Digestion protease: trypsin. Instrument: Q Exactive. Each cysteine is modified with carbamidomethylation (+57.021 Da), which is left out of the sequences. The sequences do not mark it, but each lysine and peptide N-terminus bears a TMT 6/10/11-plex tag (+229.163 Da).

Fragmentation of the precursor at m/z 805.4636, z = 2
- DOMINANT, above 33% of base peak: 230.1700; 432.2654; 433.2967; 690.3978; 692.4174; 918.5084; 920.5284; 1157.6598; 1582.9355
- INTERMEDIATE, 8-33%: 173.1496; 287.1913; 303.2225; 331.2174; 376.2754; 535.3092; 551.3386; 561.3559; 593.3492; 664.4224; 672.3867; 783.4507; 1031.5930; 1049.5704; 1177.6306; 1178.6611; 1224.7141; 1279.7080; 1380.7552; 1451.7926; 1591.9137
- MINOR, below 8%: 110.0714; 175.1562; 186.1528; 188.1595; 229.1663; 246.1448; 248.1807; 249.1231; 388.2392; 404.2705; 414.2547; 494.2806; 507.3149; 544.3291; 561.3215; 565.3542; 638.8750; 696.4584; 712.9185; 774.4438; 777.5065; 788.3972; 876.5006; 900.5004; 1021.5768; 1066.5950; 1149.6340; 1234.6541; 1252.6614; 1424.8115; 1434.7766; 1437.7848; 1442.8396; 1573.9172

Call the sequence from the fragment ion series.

Precursor neutral mass is 1608.913 Da (m/z 805.4636, charge state 2+).

Reading the y ions from the C-terminus, with water plus a proton (19.018) as the start:
y1 376.2754: +357.2576 = K(+229.16)
y2 433.2967: +57.0213 = G
y3 561.3559: +128.0592 = Q
y4 690.3978: +129.0419 = E
y6 918.5084: +228.1106 = a gap that could be D + L/I, or E + V, or M + P
y7 1031.5930: +113.0846 = L/I
y8 1178.6611: +147.0681 = F
y9 1279.7080: +101.0469 = T
From the final y ion to the whole peptide (MH+): 330.21 = T with the terminal +229.16

b ladder (N-terminus first), start = proton (1.007):
b1 331.2174: +330.2101 = T with the terminal +229.16
b2 432.2654: +101.0480 = T
b4 692.4174: +260.1520 = a gap that could be F + L/I
b6 920.5284: +228.1110 = a gap that could be D + L/I, or E + V, or M + P
b7 1049.5704: +129.0420 = E
b8 1177.6306: +128.0602 = Q
b9 1234.6541: +57.0235 = G
Between the last b ion and the whole peptide (MH+ - H2O): 357.26 = K(+229.16)

Reading, N- to C-terminus: TTFL[228.1110 Da]EQGK (unresolved stretches are given as masses). Leu and Ile weigh the same, so both are written L.

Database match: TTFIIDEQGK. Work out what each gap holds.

ID weighs 228.111, for the gap of 228.1110.
Whole peptide: calculated 1608.913 Da, measured 1608.913.

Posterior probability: 99%
Ions assigned: 230.1700 (cleaved tag) | 692.4174 (b4) | 920.5284 (b6) | 690.3978 (y4) | 918.5084 (y6) | 433.2967 (y2) | 432.2654 (b2) | 331.2174 (b1) | 561.3559 (y3) | 1031.5930 (y7) | 1279.7080 (y9) | 376.2754 (y1) | 551.3386 (a3) | 664.4224 (a4) | 1178.6611 (y8) | 1049.5704 (b7) | 303.2225 (a1) | 672.3867 (y4-H2O) | 1177.6306 (b8) | 404.2705 (a2) | 544.3291 (y3-NH3) | 414.2547 (b2-H2O) | 561.3215 (b3-H2O) | 1234.6541 (b9) | 249.1231 (internal TF) | 788.3972 (y5-NH3) | 1021.5768 (a7) | 1149.6340 (a8) | 900.5004 (y6-H2O)